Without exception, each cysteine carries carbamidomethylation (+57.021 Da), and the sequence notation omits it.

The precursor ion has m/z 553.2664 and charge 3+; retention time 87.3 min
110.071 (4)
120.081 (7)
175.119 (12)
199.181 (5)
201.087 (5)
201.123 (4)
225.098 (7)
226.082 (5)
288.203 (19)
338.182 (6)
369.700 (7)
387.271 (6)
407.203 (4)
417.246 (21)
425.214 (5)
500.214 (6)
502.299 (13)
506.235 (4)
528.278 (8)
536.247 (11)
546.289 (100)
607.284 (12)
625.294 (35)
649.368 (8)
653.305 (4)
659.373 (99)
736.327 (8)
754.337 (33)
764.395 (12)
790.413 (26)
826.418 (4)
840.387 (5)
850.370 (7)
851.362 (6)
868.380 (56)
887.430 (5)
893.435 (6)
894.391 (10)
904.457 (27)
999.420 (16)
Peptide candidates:
1. HSISEAENMLEELR	99%
Modifications: none | Formula: C68H112N20O26S | Precursor mass error: -0.2 ppm | Source protein: Structural maintenance of chromosomes protein 4 (SMC4, Q12267) | Protein's organism: Saccharomyces cerevisiae
Peak labels: 110.071 is immonium H; 175.119 is y1; 201.087 is internal-EA; 201.123 is internal-SI; 225.098 is b2; 288.203 is y2; 338.182 is b3; 407.203 is b4-H2O; 417.246 is y3; 425.214 is b4; 500.214 is b9++; 528.278 is y4-H2O; 536.247 is b5-H2O; 546.289 is y4; 607.284 is b6-H2O; 625.294 is b6; 659.373 is y5; 736.327 is b7-H2O; 754.337 is b7; 790.413 is y6; 840.387 is a8; 850.370 is b8-H2O; 851.362 is b8-NH3; 868.380 is b8; 887.430 is y7-NH3; 904.457 is y7; 999.420 is b9

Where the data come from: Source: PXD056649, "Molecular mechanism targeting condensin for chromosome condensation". organism=Saccharomyces cerevisiae. Sample details: material: recombinant full-length Sgo1 with condensin holo-complex; treatment: BS3 crosslinking; extract: gel band, GluC then trypsin digest. Cleaved with trypsin. Data were collected on Orbitrap Fusion Lumos.